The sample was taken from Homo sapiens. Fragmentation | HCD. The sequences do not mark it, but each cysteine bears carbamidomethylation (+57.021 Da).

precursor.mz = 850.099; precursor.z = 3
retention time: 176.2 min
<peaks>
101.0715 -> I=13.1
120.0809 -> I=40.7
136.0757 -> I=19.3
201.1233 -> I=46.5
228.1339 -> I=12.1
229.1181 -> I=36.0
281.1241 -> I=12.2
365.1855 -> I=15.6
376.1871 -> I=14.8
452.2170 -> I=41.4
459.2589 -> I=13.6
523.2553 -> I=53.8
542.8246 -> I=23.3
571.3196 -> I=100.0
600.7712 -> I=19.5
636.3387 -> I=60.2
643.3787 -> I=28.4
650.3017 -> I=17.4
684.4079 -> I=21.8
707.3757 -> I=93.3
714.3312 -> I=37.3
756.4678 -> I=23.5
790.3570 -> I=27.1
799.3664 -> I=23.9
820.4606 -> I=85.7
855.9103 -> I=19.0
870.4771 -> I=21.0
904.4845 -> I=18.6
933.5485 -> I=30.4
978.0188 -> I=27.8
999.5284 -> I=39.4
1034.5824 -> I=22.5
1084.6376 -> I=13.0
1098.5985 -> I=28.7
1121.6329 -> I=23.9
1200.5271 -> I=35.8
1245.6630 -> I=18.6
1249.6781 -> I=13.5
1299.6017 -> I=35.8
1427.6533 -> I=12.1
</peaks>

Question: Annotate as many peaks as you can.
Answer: 707.38 -> y7, 820.46 -> y8, 636.34 -> y6, 523.26 -> y5, 201.12 -> a2, 452.22 -> y4, 120.08 -> immonium F, 714.33 -> b12 2+, 229.12 -> b2, 1200.53 -> b10, 1299.60 -> b11, 933.55 -> y9, 643.38 -> y7-CH4SO, 799.37 -> b14-H2O 2+, 1121.63 -> y11, 1034.58 -> y10, 600.77 -> b10 2+, 855.91 -> b15-H2O 2+, 650.30 -> b11 2+, 365.19 -> y3, 376.19 -> b3, 459.26 -> y5-CH4SO, 1249.68 -> y12, 101.07 -> immonium Q, 1427.65 -> b12, 228.13 -> internal-QV

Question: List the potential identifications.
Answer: DLFENTNHTQVQSTLLALASM(ox)AK (prob. 0.99)

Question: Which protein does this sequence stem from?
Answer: Calponin-1 (CNN1, P51911), residues 110 to 132.

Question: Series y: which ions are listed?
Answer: y3, y4, y5, y6, y7, y8, y9, y10, y11 and y12.

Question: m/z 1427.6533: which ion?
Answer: The ion b12 accounts for m/z 1427.6533: the first 12 residues (DLFENTNHTQVQ), charge 1+.